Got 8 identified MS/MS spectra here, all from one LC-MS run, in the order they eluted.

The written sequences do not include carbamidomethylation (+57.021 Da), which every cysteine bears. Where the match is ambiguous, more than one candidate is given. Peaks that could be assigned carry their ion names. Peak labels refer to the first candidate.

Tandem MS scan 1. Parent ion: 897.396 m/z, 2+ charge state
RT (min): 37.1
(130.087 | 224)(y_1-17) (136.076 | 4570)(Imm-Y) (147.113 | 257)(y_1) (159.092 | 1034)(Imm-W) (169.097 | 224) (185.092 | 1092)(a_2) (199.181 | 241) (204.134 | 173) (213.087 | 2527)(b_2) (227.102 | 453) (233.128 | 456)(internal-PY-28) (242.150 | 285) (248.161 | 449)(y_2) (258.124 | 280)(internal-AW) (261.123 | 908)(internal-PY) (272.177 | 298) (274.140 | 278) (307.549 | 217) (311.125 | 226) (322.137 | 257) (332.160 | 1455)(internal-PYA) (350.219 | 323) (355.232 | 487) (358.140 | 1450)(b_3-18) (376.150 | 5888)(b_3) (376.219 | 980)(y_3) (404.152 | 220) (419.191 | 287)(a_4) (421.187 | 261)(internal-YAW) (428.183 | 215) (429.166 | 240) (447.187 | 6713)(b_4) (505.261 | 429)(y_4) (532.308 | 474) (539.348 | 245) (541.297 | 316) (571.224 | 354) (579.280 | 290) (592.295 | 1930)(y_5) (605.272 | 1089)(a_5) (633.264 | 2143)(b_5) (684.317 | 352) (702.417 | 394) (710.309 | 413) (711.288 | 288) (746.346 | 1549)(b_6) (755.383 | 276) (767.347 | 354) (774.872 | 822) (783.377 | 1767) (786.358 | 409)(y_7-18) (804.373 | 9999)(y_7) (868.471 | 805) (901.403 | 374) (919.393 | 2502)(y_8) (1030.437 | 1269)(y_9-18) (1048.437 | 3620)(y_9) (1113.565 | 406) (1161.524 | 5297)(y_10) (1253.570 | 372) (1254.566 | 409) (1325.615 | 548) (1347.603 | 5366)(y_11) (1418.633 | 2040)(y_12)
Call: DPYAWLEDPDSEQTK
Confidence in the match: 99%

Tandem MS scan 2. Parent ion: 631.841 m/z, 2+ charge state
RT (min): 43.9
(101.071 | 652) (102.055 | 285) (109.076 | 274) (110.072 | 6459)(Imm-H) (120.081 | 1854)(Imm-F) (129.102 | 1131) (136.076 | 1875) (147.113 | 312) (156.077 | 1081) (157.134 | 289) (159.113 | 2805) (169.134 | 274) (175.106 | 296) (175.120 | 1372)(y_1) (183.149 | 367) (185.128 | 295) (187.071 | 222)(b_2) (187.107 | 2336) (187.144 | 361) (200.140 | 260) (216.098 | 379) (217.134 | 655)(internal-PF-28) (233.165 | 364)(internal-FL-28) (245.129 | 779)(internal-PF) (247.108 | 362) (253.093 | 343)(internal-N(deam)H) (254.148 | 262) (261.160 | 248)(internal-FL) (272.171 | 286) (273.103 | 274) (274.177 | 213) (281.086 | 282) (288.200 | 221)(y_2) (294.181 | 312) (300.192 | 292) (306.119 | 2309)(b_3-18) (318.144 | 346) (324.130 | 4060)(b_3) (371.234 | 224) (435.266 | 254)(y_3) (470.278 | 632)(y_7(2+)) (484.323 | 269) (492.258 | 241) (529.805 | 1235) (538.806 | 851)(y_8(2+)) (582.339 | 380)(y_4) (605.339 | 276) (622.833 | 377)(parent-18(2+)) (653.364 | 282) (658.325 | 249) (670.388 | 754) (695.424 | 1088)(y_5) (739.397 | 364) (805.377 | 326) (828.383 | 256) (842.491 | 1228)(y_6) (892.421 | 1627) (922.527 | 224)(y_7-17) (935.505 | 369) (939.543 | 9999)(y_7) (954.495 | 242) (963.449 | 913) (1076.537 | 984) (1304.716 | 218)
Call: AN(deam)HPFLFFIR
Confidence in the match: 90%

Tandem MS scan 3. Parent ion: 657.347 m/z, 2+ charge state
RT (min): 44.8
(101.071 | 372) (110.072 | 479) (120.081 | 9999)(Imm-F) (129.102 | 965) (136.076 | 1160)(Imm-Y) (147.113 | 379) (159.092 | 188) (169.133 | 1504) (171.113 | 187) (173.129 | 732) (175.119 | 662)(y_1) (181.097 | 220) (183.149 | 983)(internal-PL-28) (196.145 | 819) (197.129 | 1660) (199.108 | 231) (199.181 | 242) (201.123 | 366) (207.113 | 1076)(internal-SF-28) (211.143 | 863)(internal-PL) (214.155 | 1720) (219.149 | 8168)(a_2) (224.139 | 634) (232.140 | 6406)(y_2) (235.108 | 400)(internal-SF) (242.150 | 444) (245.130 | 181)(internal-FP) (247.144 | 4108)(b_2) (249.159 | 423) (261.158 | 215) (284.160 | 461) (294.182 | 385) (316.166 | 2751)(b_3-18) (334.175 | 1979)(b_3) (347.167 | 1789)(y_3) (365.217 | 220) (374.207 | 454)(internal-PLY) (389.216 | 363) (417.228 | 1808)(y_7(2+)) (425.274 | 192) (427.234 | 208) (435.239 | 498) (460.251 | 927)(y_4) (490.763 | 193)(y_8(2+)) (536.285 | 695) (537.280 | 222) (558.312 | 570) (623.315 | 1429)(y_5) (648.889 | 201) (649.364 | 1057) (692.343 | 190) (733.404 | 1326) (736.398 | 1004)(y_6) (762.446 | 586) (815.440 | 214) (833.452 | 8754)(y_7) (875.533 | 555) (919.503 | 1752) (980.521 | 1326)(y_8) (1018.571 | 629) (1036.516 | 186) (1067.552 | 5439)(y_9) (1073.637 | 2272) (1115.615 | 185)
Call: FVSFPLYLN(deam)GR
Confidence in the match: 99%

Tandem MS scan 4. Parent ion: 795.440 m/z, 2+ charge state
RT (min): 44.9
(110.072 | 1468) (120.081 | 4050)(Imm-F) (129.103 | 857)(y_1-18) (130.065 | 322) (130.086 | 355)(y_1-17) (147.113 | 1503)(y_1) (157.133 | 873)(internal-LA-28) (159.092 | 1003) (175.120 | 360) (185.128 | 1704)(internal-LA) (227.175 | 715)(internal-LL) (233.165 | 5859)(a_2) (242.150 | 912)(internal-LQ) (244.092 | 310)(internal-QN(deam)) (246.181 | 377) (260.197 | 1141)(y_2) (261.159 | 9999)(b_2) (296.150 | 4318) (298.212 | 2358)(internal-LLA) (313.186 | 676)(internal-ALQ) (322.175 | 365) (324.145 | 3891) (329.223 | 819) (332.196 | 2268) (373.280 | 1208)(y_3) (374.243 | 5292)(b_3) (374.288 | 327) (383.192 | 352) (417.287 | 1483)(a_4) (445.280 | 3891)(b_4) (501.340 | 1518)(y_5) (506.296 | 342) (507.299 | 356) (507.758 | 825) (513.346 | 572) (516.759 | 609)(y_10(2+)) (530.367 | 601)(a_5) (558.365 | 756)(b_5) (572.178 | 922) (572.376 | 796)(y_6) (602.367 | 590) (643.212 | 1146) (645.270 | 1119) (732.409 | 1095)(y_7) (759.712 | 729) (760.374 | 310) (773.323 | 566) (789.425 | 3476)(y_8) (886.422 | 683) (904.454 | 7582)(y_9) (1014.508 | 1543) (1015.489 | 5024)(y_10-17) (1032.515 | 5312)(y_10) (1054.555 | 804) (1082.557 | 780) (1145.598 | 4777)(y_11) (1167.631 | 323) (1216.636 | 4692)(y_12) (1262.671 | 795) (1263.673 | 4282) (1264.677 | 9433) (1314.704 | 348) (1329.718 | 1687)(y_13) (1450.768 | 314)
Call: FLLALQN(deam)GCAGALLK
Confidence in the match: 99%

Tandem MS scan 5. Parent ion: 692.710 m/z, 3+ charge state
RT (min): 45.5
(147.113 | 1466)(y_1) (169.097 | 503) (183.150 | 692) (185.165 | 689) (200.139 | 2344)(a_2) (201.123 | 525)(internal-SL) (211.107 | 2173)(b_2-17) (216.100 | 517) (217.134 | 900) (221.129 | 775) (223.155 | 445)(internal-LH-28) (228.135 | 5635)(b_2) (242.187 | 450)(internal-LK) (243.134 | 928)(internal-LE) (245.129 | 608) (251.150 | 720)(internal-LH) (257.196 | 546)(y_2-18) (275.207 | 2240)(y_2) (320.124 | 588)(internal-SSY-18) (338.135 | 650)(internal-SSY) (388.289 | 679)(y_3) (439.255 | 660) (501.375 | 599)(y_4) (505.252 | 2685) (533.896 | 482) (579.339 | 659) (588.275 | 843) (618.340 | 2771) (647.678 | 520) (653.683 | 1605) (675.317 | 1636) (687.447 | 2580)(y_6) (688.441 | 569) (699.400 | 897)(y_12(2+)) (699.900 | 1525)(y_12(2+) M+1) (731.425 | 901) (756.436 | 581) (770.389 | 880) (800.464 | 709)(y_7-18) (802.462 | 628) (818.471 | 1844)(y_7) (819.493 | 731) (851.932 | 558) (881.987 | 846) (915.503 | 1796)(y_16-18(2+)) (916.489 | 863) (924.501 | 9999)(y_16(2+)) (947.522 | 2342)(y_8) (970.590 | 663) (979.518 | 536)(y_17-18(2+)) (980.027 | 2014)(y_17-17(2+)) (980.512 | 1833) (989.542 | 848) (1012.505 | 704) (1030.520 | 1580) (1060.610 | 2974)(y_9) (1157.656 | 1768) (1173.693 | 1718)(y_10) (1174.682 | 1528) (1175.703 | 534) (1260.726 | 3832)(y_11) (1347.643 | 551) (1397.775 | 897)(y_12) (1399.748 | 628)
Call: VQSSYLHSLLEMGELLKK with an M+1 precursor
Confidence in the match: 90%

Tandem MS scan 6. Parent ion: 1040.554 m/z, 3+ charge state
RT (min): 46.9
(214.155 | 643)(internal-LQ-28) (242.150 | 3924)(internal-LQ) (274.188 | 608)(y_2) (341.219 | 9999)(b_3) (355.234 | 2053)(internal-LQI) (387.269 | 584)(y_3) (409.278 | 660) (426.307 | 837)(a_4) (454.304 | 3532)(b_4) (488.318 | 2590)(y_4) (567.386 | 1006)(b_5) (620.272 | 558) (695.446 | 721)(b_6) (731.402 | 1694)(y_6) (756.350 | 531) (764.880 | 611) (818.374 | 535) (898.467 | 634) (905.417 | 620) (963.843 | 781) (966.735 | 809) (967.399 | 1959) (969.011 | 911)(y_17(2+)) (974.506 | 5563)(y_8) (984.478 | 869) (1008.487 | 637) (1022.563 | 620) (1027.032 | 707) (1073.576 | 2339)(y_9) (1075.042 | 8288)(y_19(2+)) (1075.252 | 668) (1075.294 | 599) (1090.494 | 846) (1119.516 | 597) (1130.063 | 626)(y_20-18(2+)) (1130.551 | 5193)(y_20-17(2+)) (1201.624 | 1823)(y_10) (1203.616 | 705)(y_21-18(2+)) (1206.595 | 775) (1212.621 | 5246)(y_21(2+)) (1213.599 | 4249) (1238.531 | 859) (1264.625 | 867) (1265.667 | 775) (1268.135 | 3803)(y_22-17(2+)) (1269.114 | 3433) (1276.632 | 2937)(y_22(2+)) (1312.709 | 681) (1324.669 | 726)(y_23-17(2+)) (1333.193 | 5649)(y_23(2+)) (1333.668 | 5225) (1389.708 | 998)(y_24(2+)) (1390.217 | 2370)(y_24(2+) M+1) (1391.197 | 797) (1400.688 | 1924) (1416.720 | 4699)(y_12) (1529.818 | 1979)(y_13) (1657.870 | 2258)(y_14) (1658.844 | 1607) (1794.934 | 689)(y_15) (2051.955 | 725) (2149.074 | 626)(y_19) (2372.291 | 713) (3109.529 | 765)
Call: VLQILQFQPDAAHQISQQVGWQDTLVR with an M+1 precursor
Confidence in the match: 90%

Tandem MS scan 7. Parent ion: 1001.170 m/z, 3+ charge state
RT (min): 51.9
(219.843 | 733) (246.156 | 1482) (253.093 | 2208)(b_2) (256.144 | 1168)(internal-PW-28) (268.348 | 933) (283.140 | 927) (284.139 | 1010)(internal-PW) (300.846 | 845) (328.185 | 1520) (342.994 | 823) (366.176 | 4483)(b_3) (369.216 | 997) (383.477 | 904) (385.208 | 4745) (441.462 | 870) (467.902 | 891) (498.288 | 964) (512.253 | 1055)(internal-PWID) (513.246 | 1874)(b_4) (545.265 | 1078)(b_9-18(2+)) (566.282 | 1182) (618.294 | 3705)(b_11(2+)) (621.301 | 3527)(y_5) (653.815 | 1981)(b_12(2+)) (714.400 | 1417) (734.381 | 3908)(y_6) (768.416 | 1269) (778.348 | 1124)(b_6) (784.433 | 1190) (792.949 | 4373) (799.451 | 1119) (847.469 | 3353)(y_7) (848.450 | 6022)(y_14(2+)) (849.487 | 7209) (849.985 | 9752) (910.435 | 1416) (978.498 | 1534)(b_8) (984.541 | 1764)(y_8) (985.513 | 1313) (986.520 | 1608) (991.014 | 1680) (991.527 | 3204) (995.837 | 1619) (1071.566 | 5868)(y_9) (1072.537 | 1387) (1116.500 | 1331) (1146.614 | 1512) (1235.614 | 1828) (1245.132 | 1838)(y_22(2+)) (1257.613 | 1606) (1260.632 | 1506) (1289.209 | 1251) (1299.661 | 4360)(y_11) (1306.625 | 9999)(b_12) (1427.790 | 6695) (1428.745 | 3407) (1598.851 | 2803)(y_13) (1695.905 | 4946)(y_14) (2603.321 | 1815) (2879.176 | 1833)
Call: DHLFHQVTEAGAPWIDLSHIISCLNK
Confidence in the match: 99%

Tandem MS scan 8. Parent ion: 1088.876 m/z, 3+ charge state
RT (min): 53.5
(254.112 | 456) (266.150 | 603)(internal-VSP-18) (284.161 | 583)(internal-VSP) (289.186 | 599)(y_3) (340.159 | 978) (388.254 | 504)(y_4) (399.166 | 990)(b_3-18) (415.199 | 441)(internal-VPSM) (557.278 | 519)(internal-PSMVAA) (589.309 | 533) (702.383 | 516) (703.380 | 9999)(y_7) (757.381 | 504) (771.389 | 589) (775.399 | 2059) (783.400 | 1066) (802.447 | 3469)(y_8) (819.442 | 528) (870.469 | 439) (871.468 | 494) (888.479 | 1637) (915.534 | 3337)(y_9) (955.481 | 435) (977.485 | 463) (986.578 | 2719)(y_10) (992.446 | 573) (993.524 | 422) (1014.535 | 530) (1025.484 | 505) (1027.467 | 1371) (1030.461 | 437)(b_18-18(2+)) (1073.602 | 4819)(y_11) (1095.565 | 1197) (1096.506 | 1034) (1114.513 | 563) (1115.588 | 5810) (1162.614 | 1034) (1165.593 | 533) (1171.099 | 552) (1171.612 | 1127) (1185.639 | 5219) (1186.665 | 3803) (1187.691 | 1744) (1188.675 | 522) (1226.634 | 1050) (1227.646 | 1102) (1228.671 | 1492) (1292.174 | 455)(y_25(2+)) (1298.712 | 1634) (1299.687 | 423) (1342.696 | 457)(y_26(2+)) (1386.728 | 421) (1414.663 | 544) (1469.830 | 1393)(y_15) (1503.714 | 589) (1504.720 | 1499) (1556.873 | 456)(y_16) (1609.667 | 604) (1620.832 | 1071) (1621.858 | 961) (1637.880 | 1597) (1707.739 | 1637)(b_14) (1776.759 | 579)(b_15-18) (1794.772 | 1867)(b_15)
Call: WTEYTPDPNHGFYVSPSVLSALVPSMVAAK with an M+1 precursor
Confidence in the match: 90%

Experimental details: The biological source of the sample is Homo sapiens. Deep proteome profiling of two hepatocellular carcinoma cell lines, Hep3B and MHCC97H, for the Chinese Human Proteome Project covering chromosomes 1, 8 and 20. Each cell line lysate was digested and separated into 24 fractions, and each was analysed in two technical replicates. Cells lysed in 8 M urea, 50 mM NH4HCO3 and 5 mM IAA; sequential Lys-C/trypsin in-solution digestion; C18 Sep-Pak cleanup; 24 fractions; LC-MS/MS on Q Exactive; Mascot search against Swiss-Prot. Sample conditions: run type: fraction series; strain: Hep3B; material: cells; health: hepatocellular carcinoma; method: Q Exactive, data-dependent LC-MS/MS; fraction: fraction 19. Fragment ions were generated by HCD.